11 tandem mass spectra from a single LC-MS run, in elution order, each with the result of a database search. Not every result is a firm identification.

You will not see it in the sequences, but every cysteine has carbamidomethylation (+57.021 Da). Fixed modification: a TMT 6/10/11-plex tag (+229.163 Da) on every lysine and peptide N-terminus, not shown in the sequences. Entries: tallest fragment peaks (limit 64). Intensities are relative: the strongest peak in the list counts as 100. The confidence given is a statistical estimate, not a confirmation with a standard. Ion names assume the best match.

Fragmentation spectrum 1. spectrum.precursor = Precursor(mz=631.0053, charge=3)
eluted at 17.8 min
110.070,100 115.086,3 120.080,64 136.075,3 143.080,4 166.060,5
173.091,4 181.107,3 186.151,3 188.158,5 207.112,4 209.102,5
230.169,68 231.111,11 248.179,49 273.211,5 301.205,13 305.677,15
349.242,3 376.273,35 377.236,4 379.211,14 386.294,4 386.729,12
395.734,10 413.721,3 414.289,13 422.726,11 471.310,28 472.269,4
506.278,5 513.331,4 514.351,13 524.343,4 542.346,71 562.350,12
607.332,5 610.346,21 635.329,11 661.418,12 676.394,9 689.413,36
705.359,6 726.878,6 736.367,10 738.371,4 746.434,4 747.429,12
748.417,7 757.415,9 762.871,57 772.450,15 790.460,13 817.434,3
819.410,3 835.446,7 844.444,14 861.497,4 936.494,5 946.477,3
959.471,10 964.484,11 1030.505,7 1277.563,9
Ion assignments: {"376.273": "y1 +K", "513.331": "y2 +H", "610.346": "y3 +D[Dehydrated]", "305.677": "y3 2+", "757.415": "y4 +F", "379.211": "y4 2+", "844.444": "y5 +S", "422.726": "y5 2+", "959.471": "y6 +D", "1030.505": "y7 +A", "301.205": "b1 +A", "414.289": "b2 +I", "471.310": "b3 +G", "542.346": "b4 +A", "689.413": "b5 +F", "790.460": "b6 +T", "861.497": "b7 +A", "413.721": "y5-H2O 2+", "772.450": "b6-H2O", "273.211": "a1", "386.294": "a2", "514.351": "a4", "661.418": "a5", "115.086": "int. AA-CO", "143.080": "int. AA", "173.091": "int. TA", "110.070": "imm(H)", "120.080": "imm(F)", "230.169": "whole tag"}
Candidate: AIGAFTAADSFD[Dehydrated]HK [probable, 90%]
Explained intensity: 66%; Neutral mass: 1889.994 Da; Stretches of unproven order: none

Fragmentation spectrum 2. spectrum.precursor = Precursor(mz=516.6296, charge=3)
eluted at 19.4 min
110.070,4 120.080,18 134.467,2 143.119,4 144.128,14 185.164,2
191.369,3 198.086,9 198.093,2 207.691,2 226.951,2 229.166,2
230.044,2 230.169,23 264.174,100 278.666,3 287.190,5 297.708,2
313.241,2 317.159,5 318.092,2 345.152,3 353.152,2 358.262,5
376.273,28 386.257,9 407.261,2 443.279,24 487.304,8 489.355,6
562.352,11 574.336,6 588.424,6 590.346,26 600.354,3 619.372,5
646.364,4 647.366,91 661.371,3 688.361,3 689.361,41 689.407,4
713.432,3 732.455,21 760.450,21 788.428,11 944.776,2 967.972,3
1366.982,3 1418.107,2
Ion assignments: {"376.273": "y1 +K", "487.304": "y2 +E[Dehydrated]", "574.336": "y3 +S", "689.361": "y4 +D", "788.428": "y5 +V", "287.190": "b1 +G", "386.257": "b2 +V", "443.279": "b3 +G", "590.346": "b4 +F", "647.366": "b5 +G", "760.450": "b6 +L", "278.666": "y3-H2O 2+", "358.262": "a2", "562.352": "a4", "619.372": "a5", "732.455": "a6", "120.080": "imm(F)", "230.169": "whole tag"}
Candidate: GVGFGLVDSE[Dehydrated]K [uncertain, 60%]; GVGFGLVDS[Dehydrated]EK [outside chance, 30%]
Neutral mass: 1546.867 Da

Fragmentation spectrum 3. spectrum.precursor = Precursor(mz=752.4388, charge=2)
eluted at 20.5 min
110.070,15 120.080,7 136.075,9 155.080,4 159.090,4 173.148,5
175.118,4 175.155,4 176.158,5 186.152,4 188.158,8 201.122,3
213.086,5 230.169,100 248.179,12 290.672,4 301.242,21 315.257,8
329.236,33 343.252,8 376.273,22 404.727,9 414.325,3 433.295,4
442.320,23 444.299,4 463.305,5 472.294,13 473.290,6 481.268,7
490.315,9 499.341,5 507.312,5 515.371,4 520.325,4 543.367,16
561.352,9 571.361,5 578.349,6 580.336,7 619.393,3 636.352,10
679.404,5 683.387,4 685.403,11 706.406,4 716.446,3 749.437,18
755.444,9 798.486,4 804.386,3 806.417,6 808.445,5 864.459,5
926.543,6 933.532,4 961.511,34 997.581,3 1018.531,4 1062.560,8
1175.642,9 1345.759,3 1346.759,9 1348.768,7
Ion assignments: {"376.273": "y1 +K", "473.290": "y2 +N[Ammonia-loss]", "636.352": "y3 +Y", "749.437": "y4 +L", "864.459": "y5 +D", "961.511": "y6 +P", "1062.560": "y7 +T", "1175.642": "y8 +L", "329.236": "b1 +V", "442.320": "b2 +L", "543.367": "b3 +T", "755.444": "b5 +PD", "301.242": "a1", "414.325": "a2", "515.371": "a3", "136.075": "imm(Y)", "230.169": "whole tag"}
Candidate: VLTPDLYN[Ammonia-loss]K [uncertain, 60%]
Neutral mass: 1502.863 Da

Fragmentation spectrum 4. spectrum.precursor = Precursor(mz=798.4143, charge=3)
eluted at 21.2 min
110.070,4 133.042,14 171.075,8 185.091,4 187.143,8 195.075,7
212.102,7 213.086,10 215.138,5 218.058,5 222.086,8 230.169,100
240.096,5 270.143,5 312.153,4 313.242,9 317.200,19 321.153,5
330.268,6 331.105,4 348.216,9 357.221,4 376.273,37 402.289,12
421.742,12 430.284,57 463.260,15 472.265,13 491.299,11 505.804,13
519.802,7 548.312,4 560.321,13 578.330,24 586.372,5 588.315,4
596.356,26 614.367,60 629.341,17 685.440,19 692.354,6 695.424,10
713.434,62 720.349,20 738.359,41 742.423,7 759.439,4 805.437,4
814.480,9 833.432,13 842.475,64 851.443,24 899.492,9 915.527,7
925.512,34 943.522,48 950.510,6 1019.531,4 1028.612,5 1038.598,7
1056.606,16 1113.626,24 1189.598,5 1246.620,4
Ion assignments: {"376.273": "y1 +K", "491.299": "y2 +D", "578.330": "y3 +S", "738.359": "y4 +C", "851.443": "y5 +I", "950.510": "y6 +V", "1019.531": "y7 +S[Dehydrated]", "317.200": "b1 +S", "430.284": "b2 +L", "614.367": "b4 +PS", "713.434": "b5 +V", "842.475": "b6 +E", "943.522": "b7 +T", "1056.606": "b8 +L", "1113.626": "b9 +G", "560.321": "y3-H2O", "720.349": "y4-H2O", "833.432": "y5-H2O", "596.356": "b4-H2O", "695.424": "b5-H2O", "925.512": "b7-H2O", "1038.598": "b8-H2O", "402.289": "a2", "586.372": "a4", "685.440": "a5", "814.480": "a6", "915.527": "a7", "1028.612": "a8", "171.075": "int. TS[Dehydrated]", "185.091": "int. PS", "187.143": "int. TL-CO", "215.138": "int. TL", "218.058": "int. GC", "270.143": "int. TS[Dehydrated]V", "331.105": "int. CTS[Dehydrated]", "133.042": "imm(C(cam))", "230.169": "whole tag"}
Candidate: SLPSVETLGCTS[Dehydrated]VICSDK [favoured, 75%]; SLPSVETLGCT[Dehydrated]SVICSDK [outside chance, 15%]
Neutral mass: 2392.221 Da

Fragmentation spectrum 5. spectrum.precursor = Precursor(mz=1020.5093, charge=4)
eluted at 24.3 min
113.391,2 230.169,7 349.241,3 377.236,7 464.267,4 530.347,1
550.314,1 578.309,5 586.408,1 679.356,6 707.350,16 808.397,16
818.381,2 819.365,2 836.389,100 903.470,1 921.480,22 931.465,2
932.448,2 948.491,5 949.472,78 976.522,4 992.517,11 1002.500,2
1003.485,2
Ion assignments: {"530.347": "y3 +GPK", "992.517": "y26 3+", "230.169": "whole tag"}
Candidate: GSFPSDVSPGNVSSPHCSLETSFLPEAGLSFQGPK picked at isotope +1 [uncertain, 45%]; QSSRLVHYCATALLFDPAAWLHGPPETSAPSEGQR [outside chance, 20%]
Neutral mass: 4078.008 Da (M+1 peak)

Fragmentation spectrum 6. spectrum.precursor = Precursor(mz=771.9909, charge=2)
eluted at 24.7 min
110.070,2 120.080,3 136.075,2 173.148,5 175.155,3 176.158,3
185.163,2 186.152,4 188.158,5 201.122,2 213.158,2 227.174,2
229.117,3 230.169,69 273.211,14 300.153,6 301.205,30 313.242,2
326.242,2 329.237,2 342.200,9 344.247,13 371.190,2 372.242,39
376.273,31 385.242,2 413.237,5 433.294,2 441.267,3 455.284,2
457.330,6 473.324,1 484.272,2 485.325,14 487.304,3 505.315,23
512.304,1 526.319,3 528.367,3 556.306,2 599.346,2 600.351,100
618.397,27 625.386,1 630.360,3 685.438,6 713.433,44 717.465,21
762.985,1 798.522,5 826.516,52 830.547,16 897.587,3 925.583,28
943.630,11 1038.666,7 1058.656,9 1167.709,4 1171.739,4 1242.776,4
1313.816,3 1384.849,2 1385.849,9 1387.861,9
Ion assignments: {"376.273": "y1 +K", "505.315": "y2 +E", "618.397": "y3 +I", "717.465": "y4 +V", "830.547": "y5 +L", "943.630": "y6 +I", "1058.656": "y7 +D", "1171.739": "y8 +I", "1242.776": "y9 +A", "301.205": "b1 +A", "372.242": "b2 +A", "485.325": "b3 +I", "600.351": "b4 +D", "713.433": "b5 +I", "826.516": "b6 +L", "925.583": "b7 +V", "1038.666": "b8 +I", "1167.709": "b9 +E", "487.304": "y2-H2O", "273.211": "a1", "344.247": "a2", "457.330": "a3", "685.438": "a5", "798.522": "a6", "897.587": "a7", "762.985": "parent-H2O 2+", "185.163": "int. LV-CO", "201.122": "int. ID-CO", "213.158": "int. LV", "227.174": "int. IL", "229.117": "int. ID", "300.153": "int. AID", "326.242": "int. ILV", "342.200": "int. IDI", "413.237": "int. AIDI", "441.267": "int. DILV", "455.284": "int. IDIL", "230.169": "whole tag"}
Candidate: AAIDILVIEK [secure, 99%]
Explained intensity: 89%; Neutral mass: 1541.967 Da; Stretches of unproven order: none

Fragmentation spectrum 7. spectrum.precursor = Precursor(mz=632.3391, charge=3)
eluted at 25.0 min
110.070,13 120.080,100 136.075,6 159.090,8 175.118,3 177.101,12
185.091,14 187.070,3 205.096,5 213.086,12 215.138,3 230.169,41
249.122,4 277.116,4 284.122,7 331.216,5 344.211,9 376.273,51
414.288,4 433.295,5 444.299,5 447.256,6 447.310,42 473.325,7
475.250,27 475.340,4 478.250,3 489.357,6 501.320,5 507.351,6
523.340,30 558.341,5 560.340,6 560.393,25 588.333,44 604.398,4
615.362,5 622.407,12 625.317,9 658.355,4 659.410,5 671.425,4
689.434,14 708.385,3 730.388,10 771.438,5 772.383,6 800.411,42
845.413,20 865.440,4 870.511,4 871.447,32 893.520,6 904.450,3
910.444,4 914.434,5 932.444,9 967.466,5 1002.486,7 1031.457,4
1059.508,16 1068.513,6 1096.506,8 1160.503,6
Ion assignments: {"376.273": "y1 +K", "447.310": "y2 +A", "560.393": "y3 +L", "689.434": "y4 +E", "893.520": "y6 +GF", "344.211": "b1 +N", "475.250": "b2 +M", "588.333": "b3 +L", "800.411": "b5 +PD", "871.447": "b6 +A", "1002.486": "b7 +M", "1059.508": "b8 +G", "671.425": "y4-H2O", "447.256": "a2", "560.340": "a3", "177.101": "int. GF-CO", "185.091": "int. PD-CO", "187.070": "int. DA", "205.096": "int. GF", "213.086": "int. PD", "249.122": "int. FE-CO", "277.116": "int. FE", "284.122": "int. PDA", "120.080": "imm(F)", "230.169": "whole tag"}
Candidate: NMLPDAMGFELAK [secure, 99%]
Explained intensity: 67%; Neutral mass: 1893.995 Da; Stretches of unproven order: P4-D5

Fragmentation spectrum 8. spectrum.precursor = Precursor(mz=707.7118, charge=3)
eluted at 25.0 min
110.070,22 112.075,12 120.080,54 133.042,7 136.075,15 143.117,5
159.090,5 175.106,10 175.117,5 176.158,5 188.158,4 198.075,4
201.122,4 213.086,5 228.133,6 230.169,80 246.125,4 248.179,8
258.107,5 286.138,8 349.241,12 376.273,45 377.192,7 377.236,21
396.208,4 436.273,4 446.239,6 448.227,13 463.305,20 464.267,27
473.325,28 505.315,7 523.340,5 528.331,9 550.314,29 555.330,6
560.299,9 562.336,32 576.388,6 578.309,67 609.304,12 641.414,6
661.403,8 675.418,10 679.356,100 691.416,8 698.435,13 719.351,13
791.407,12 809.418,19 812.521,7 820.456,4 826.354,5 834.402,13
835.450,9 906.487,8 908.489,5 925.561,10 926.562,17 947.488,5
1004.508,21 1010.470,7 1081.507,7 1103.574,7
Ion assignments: {"376.273": "y1 +K", "473.325": "y2 +P", "661.403": "y4 +ST", "446.239": "b2 +SE", "609.304": "b3 +Y", "809.418": "b5 +VT", "908.489": "b6 +V", "791.407": "b5-H2O", "286.138": "int. STP", "120.080": "imm(F)", "136.075": "imm(Y)", "230.169": "whole tag"}
Candidate: SEYVTVQEFFSTPK picked at isotope +1 [secure, 99%]
Explained intensity: 31%; Neutral mass: 2120.114 Da (M+1 peak); Stretches of unproven order: S1-E2, V4-T5, Q7-F10, S11-T12

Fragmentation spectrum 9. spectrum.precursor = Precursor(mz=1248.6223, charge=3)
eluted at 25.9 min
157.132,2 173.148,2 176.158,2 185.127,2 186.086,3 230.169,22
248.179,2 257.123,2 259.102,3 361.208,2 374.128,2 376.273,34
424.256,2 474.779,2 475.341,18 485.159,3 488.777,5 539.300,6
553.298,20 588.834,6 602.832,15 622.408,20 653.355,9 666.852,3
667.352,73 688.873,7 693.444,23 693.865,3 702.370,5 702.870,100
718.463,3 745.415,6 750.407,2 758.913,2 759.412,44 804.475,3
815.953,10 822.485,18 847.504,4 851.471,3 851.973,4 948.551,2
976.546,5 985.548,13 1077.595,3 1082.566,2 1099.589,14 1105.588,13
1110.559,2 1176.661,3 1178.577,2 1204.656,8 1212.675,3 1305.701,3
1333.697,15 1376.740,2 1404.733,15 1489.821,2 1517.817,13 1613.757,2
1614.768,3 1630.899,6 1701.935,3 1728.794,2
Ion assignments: {"376.273": "y1 +K", "475.341": "y2 +V", "622.408": "y3 +F", "693.444": "y4 +A", "822.485": "y5 +E", "985.548": "y6 +Y", "1099.589": "y7 +N", "1212.675": "y8 +I", "1613.757": "y12", "1728.794": "y13 +D", "361.208": "b1 +M", "718.463": "b2 +K", "847.504": "b3 +E", "424.256": "b3 2+", "976.546": "b4 +E", "488.777": "b4 2+", "1105.588": "b5 +E", "553.298": "b5 2+", "1204.656": "b6 +V", "602.832": "b6 2+", "1333.697": "b7 +E", "667.352": "b7 2+", "1404.733": "b8 +A", "702.870": "b8 2+", "1517.817": "b9 +L", "759.412": "b9 2+", "1630.899": "b10 +L", "815.953": "b10 2+", "1701.935": "b11 +A", "851.471": "b11 2+", "804.475": "y5-H2O", "1082.566": "y7-NH3", "693.865": "b8-H2O 2+", "750.407": "b9-H2O 2+", "948.551": "a4", "1077.595": "a5", "1176.661": "a6", "1305.701": "a7", "1376.740": "a8", "1489.821": "a9", "157.132": "int. AL-CO", "185.127": "int. AL", "186.086": "int. GQ", "257.123": "int. AGQ", "230.169": "whole tag", "851.973": "b11 2+ isotope", "1614.768": "y12 isotope"}
Candidate: MKEEEVEALLAGQEDSN[Ammonia-loss]GCINYEAFVK [favoured, 70%]
Neutral mass: 3742.845 Da

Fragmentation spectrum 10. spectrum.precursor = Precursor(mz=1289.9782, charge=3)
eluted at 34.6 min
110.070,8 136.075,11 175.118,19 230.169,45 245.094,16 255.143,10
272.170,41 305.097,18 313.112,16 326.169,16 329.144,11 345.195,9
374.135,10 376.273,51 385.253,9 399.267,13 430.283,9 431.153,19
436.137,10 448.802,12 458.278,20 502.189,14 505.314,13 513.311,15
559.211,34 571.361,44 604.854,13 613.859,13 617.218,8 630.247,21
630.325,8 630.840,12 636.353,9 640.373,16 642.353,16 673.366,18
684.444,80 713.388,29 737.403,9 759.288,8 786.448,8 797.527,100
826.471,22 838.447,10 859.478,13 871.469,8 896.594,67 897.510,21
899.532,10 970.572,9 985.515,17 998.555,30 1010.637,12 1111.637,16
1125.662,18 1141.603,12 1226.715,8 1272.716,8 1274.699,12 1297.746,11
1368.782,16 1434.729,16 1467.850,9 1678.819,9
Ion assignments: {"175.118": "y1 +R", "272.170": "y2 +P", "385.253": "y3 +I", "513.311": "y4 +Q", "642.353": "y5 +E", "713.388": "y6 +A", "826.471": "y7 +L", "897.510": "y8 +A", "998.555": "y9 +T", "1111.637": "y10 +L", "1274.699": "y11 +Y", "1434.729": "y12 +C", "345.195": "b1 +D", "458.278": "b2 +L", "571.361": "b3 +I", "684.444": "b4 +L", "797.527": "b5 +L", "896.594": "b6 +V", "1010.637": "b7 +N", "1125.662": "b8 +D", "1226.715": "b9 +T", "1297.746": "b10 +A", "1368.782": "b11 +A", "1467.850": "b12 +V", "255.143": "y2-NH3", "430.283": "a2", "245.094": "int. PM[Oxidation]", "329.144": "int. VND", "374.135": "int. PM[Oxidation]E", "617.218": "int. PM[Oxidation]ENE", "136.075": "imm(Y)", "230.169": "whole tag"}
Candidate: DLILLVNDTAAVAYDPM[Oxidation]ENECYLTALAEQIPR picked at isotope +1 [favoured, 75%]; DLILLVNDTAAVAYDP[Oxidation]MENECYLTALAEQIPR picked at isotope +1 [outside chance, 20%]
Neutral mass: 3866.913 Da (M+1 peak)

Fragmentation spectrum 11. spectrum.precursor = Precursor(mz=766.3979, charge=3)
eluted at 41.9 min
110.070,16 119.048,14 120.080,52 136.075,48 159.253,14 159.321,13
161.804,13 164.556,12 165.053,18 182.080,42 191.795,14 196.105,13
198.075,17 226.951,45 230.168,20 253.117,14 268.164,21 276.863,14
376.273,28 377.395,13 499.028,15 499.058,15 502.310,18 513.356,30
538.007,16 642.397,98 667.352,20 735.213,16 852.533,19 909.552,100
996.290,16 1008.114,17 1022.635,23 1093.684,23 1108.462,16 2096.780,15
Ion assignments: {"182.080": "y1 +Y", "253.117": "y2 +A", "513.356": "b3 +GLL", "642.397": "b4 +E", "852.533": "b6 +PL", "909.552": "b7 +G", "1022.635": "b8 +L", "1093.684": "b9 +A", "268.164": "int. PLG", "120.080": "imm(F)", "136.075": "imm(Y)", "230.168": "whole tag"}
Candidate: GLLEPLGLACTFIDDISAY [probable, 90%]
Explained intensity: 55%; Neutral mass: 2296.172 Da; Stretches of unproven order: G1-L3, P5-L6, C10-S17

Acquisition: They suggest casein labelled with tandem mass tags (TMT) and measured in four runs, possibly as a method or standard test. The proteins underwent trypsin digestion. The spectra were recorded with HCD fragmentation.